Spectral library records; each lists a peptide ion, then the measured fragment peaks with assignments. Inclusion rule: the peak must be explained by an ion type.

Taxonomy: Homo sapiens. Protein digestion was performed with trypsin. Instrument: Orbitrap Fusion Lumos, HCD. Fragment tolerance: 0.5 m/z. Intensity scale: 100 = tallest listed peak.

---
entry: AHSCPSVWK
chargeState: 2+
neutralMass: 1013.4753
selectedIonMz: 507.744
mz_array: [129.10,147.04,159.10,181.05,209.08,296.15,333.21,381.14,399.18,472.33,498.88,616.28,719.30,806.37,807.41]
intensity_array: [100,66,35,26,84,14,58,21,14,53,58,24,14,58,25]
annotation: ["y(1)-H2O","y(1)","imm W","a(2)","b(2)","b(3)","y(2)","b(4)-H2O","b(4)","y(8)++","precursor-H2O++","y(5)","y(6)","y(7)","y(7) M+1"]
Confidence in the match: 99%